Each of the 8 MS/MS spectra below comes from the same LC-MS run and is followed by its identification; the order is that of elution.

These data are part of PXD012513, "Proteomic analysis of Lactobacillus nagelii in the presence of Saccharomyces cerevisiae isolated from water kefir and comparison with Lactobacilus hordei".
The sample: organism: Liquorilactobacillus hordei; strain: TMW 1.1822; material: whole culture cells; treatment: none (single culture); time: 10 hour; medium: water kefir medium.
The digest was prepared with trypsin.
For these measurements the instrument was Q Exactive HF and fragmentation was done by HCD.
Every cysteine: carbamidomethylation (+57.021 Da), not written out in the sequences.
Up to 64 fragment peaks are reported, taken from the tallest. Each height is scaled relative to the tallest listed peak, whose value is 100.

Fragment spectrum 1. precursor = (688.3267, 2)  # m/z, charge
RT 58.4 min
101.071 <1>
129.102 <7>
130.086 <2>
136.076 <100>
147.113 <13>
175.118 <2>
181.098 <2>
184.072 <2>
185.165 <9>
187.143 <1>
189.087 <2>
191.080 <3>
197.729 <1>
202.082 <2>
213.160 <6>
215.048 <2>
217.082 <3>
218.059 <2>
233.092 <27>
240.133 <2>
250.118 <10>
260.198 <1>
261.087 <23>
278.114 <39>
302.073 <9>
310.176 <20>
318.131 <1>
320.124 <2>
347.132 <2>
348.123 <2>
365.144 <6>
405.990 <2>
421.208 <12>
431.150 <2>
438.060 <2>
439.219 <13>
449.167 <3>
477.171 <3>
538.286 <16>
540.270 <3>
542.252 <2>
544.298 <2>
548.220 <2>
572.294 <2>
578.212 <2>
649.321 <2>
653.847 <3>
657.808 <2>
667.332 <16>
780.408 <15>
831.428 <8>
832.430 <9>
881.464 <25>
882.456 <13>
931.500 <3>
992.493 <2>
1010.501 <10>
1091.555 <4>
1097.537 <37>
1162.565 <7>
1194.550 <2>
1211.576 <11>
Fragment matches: y1-H2O 129.10 | y1-NH3 130.09 | imm(Y) 136.08 | y1 147.11 | internal NS-H2O 184.07 | internal SE-CO 189.09 | internal NS 202.08 | internal SE 217.08 | a2 250.12 | b2-NH3 261.09 | b2 278.11 | y2 310.18 | internal SET 318.13 | b3-H2O 347.13 | b3-NH3 348.12 | b3 365.14 | y3-H2O 421.21 | y3 439.22 | y4 538.29 | y9-H2O^2 540.27 | b5-NH3 578.21 | y5-H2O 649.32 | y5 667.33 | y6 780.41 | y7 881.46 | y8-H2O 992.49 | y8 1010.50 | y9 1097.54 | y10-NH3 1194.55 | y10 1211.58
ID: YNSETLEVEYK at M+1
ID confidence: firm, 99%
Chemical formula: C61H91N13O23
Backbone bonds with an ion: 10 of 10
Order not shown by the fragments: none

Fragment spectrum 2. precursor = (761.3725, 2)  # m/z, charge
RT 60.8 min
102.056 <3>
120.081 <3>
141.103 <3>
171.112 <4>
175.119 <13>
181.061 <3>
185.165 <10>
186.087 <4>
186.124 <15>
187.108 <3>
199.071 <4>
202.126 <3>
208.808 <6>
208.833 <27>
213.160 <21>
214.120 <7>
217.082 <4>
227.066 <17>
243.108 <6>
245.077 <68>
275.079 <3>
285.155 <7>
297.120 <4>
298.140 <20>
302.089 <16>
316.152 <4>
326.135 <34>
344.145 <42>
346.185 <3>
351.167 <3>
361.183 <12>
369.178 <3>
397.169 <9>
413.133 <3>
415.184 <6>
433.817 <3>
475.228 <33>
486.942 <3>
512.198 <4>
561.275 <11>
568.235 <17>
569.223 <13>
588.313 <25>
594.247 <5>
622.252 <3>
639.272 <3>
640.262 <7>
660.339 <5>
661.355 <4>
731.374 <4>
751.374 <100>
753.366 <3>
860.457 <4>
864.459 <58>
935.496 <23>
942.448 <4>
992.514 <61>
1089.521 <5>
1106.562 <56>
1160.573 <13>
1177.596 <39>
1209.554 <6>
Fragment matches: a1 102.06 | internal VA 171.11 | y1 175.12 | internal AN 186.09 | a2 217.08 | b2-H2O 227.07 | internal ANG 243.11 | b2 245.08 | internal VAN 285.16 | a3 316.15 | b3-H2O 326.14 | b3 344.15 | y3 361.18 | b4-H2O 397.17 | b4 415.18 | y4 475.23 | b5-NH3 512.20 | b6-H2O 568.24 | b6-NH3 569.22 | y5 588.31 | b7-H2O 639.27 | b7-NH3 640.26 | y6 751.37 | y7 864.46 | y8 935.50 | y9 992.51 | y10 1106.56 | y11 1177.60
ID: EDVANGAIYINGER at M+1
ID confidence: firm, 99%
Chemical formula: C64H101N19O24
Backbone bonds with an ion: 11 of 13
Order not shown by the fragments: E1-D2, G12-E13

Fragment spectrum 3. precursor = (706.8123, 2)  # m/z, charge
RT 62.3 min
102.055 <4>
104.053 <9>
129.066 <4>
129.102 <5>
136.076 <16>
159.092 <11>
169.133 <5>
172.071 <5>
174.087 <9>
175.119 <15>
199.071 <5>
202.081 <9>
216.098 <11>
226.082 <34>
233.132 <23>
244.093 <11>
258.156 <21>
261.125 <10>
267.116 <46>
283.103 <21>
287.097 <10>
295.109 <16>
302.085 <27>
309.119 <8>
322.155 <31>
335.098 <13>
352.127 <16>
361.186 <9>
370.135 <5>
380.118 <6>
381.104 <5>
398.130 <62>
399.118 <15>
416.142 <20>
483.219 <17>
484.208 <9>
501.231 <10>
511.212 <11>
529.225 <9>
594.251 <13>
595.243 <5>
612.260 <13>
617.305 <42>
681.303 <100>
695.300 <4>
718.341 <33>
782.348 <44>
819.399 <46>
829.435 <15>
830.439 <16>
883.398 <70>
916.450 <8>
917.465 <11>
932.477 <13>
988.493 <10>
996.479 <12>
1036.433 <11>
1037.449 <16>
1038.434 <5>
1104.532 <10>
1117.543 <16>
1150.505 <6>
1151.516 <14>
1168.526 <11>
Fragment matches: a1 102.06 | imm(M) 104.05 | internal NG 172.07 | y1 175.12 | a2 216.10 | b2-H2O 226.08 | b2 244.09 | y2-CH4SO 258.16 | b3-H2O 283.10 | internal NGD 287.10 | y2 322.16 | b4-H2O 398.13 | b4-NH3 399.12 | b4 416.14 | a5 501.23 | b5-H2O 511.21 | b5 529.23 | b6-H2O 612.26 | y5-CH4SO 617.31 | y5 681.30 | y6 782.35 | y7-CH4SO 819.40 | y7 883.40 | y8-CH4SO 932.48 | y8 996.48 | y10-CH4SO 1104.53 | y10 1168.53
ID: ENGDITTPFDM[Oxidation]R at M+1
ID confidence: firm, 99%
Chemical formula: C58H90N16O23S
Backbone bonds with an ion: 7 of 11
Order not shown by the fragments: E1-N2, G3-D4, P8-D10

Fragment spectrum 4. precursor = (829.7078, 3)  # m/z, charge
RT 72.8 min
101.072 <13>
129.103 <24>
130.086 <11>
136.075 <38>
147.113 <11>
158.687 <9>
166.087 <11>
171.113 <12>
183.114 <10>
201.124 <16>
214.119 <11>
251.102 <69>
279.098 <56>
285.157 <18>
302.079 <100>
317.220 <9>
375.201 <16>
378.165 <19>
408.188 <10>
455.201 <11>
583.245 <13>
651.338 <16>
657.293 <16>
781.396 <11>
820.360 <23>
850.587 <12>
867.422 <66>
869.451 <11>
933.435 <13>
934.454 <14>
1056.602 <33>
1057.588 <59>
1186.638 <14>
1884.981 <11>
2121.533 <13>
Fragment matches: imm(Q) 101.07 | y1-H2O 129.10 | y1-NH3 130.09 | imm(Y) 136.08 | y1 147.11 | y3 375.20 | y5 651.34 | b5 657.29 | b6 820.36 | y7 867.42 | b7 933.44
ID: DREQQYLENDGDGVSEYLNNK at M+1
ID confidence: good, 90%
Chemical formula: C103H156N30O42
Backbone bonds with an ion: 7 of 20
Order not shown by the fragments: D1-Q5, E8-V14, S15-E16, Y17-L18

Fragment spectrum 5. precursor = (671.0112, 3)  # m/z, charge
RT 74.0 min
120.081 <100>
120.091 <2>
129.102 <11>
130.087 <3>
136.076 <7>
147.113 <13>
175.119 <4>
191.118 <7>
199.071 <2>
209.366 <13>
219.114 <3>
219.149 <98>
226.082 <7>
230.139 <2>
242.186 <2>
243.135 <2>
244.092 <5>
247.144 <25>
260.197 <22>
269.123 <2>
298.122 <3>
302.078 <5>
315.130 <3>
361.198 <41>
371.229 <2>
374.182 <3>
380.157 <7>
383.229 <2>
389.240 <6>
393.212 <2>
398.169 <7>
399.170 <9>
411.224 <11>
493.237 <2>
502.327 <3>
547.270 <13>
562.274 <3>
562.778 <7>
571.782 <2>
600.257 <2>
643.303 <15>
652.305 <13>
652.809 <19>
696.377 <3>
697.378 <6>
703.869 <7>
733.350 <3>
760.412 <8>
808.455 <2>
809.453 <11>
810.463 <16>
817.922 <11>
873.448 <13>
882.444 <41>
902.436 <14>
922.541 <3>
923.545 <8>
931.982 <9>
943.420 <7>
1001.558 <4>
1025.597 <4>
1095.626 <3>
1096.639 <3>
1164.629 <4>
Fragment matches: imm(F) 120.08 | y1-H2O 129.10 | y1-NH3 130.09 | imm(Y) 136.08 | y1 147.11 | a2 219.15 | y2-H2O 242.19 | internal EL 243.14 | b2 247.14 | y2 260.20 | y3-H2O 371.23 | y3 389.24 | y4 502.33 | y11^2 703.87 | y12^2 760.41 | y13^2 817.92 | y14-H2O^2 873.45 | y14^2 882.44 | y15^2 931.98 | y8 1001.56 | y9 1164.63
ID: FVEDLNQYKNQELELK at M+1
ID confidence: firm, 99%
Chemical formula: C90H140N22O30
Backbone bonds with an ion: 11 of 15
Order not shown by the fragments: N6-Q7, K9-E12

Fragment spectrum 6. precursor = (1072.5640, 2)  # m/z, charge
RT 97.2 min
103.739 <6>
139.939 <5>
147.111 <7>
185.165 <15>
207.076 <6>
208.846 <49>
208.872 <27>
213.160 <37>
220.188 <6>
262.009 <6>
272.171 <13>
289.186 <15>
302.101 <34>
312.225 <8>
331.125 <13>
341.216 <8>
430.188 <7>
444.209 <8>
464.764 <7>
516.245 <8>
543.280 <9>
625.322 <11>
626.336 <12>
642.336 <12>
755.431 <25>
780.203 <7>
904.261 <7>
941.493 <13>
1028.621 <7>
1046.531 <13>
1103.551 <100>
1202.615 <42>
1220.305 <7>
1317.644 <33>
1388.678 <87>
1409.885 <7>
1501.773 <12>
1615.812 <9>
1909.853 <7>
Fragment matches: y1 147.11 | a2 185.17 | b2 213.16 | y3 289.19 | b3 312.23 | internal SEN 331.13 | internal SENI 444.21 | y11-H2O^2 543.28 | b6-NH3 625.32 | b6 642.34 | b7 755.43 | b9 941.49 | y10 1046.53 | y11 1103.55 | y12 1202.62 | y13 1317.64 | y14 1388.68 | y15 1501.77 | y16 1615.81
ID: LVVSENIADVGGLNCALEAAK at M+1
ID confidence: firm, 99%
Chemical formula: C91H155N25O32S
Backbone bonds with an ion: 11 of 20
Order not shown by the fragments: L1-V2, S4-E5, G12-E18

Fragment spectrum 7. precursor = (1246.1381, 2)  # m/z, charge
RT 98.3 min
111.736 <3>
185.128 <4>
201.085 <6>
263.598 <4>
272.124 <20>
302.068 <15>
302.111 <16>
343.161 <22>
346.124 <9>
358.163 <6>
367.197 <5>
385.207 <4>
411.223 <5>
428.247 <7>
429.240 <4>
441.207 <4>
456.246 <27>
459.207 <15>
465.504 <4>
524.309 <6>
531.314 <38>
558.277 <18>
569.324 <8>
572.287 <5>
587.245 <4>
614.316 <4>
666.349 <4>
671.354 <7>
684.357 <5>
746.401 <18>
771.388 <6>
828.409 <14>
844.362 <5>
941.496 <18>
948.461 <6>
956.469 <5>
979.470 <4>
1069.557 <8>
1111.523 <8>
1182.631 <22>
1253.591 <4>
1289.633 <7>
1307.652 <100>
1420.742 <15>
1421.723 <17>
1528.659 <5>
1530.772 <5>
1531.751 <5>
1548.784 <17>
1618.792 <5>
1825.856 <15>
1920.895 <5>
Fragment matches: internal AL 185.13 | b2 201.09 | b3 272.12 | b4 343.16 | internal EAAL 385.21 | a5 428.25 | b5 456.25 | y5 531.31 | b6 569.32 | b7-H2O 666.35 | b7 684.36 | y8 746.40 | b8 771.39 | b9 828.41 | b10 941.50 | y10 948.46 | b11 1069.56 | y11 1111.52 | b12 1182.63 | y13-H2O 1289.63 | y13 1307.65 | y14 1420.74 | y15-H2O 1530.77 | y15-NH3 1531.75 | y15 1548.78
ID: AEAALLDSGIQIPVYSDGGTPSVTK at M+2
ID confidence: firm, 99%
Chemical formula: C109H177N27O39
Backbone bonds with an ion: 15 of 24
Order not shown by the fragments: A1-E2, P13-V14, S16-D17, G18-T20, P21-K25

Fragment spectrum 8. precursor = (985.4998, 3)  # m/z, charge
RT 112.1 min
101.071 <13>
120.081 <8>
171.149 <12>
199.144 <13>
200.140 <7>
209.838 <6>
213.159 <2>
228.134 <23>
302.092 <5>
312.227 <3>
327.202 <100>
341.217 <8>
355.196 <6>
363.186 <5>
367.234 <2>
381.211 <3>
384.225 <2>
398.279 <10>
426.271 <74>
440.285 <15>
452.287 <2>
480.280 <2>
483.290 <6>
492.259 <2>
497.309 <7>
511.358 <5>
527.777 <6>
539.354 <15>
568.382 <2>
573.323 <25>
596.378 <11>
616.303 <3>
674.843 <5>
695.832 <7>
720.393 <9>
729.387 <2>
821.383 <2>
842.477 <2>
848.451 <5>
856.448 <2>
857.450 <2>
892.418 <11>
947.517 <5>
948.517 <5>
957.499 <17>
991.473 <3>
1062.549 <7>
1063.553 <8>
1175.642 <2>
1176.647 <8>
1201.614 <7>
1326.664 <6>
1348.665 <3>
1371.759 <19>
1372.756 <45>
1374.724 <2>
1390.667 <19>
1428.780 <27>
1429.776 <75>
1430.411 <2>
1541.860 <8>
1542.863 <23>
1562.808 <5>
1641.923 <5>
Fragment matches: imm(F) 120.08 | y4 492.26 | b10^2 527.78 | b6 616.30 | b12^2 674.84 | y13^2 695.83 | b7 729.39 | y7 821.38 | b8 842.48 | y8 892.42 | b9 957.50 | y9 991.47 | b11 1201.61 | y13-CH4SO 1326.66 | b12 1348.67 | y13 1390.67 | b14 1562.81
ID: RSESGVIIDPFFLTPSNTVAEAEGLM[Oxidation]R at M+2
ID confidence: good, 90%
Chemical formula: C129H206N34O43S
Backbone bonds with an ion: 12 of 26
Order not shown by the fragments: R1-V6, L13-T14, P15-T18, E21-E23, G24-R27